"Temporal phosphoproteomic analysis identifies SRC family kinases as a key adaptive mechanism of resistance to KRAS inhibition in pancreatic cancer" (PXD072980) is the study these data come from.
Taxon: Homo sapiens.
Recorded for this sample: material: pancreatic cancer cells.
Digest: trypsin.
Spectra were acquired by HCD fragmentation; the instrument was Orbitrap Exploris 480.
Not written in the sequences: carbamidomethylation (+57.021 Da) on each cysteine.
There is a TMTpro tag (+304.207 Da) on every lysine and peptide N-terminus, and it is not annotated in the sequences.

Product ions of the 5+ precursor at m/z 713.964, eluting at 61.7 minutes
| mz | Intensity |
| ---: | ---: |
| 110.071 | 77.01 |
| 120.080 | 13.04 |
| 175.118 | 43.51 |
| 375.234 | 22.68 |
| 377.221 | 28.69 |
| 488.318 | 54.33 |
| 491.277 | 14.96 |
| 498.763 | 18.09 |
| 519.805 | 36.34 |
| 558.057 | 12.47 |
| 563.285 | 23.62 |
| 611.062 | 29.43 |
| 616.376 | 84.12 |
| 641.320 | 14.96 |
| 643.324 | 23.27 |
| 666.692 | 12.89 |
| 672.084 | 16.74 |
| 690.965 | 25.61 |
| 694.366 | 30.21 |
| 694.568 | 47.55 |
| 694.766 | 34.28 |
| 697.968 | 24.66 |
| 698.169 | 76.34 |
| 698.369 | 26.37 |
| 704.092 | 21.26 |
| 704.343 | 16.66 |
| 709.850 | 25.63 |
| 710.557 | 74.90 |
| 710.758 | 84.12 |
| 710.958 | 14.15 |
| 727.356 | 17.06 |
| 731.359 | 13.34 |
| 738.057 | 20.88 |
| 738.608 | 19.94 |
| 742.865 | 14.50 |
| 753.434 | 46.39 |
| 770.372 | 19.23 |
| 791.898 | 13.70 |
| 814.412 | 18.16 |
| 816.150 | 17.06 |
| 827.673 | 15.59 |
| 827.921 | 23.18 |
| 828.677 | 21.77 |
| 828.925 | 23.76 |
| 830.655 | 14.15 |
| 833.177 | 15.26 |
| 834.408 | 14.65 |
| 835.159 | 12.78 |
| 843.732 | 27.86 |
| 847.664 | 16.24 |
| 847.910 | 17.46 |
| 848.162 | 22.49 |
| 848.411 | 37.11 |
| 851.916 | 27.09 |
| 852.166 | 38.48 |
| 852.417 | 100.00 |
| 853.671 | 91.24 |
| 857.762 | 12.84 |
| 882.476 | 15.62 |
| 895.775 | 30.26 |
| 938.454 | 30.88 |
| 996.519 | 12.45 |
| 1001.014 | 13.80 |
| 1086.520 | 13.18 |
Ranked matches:
* ADKDY(ph)HFKVDNDENEHQLSLR, 99%
Modified residues: phosphorylation on Y5 | Chemical formula: C134[13C]21H241N36[15N]6O51P | Share of listed intensity explained: 49% | Bond coverage: 15 of 20 | Protein match: Nucleophosmin (NPM1, P06748) | Organism: Homo sapiens | Precursor neutral mass: 3564.784 Da | Order not shown by the fragments: A1-D2, K3-D4, V9-D10, N11-D12, S19-L20
Explained peaks:
- imm(H), 110.071
- imm(F), 120.080
- y1+, 175.118
- y3+, 375.234
- y6++, 377.221
- y4+, 488.318
- b2+, 491.277
- y8++, 498.763
- b4++, 519.805
- y9++, 563.285
- y5+, 616.376
- b5++, 641.320
- b8+++, 666.692
- precursor-H3PO4^5, 694.366
- precursor-H3PO4^5 iso1, 694.568
- precursor-H3PO4^5 iso2, 694.766
- b6++, 709.850
- precursor-NH3^5, 710.557
- precursor-NH3^5 iso1, 710.758
- precursor-NH3^5 iso2, 710.958
- b10+++, 738.057
- y6+, 753.434
- b12+++, 814.412
- y7+, 882.476
- b15+++, 938.454
- y8+, 996.519
- y14++, 1001.014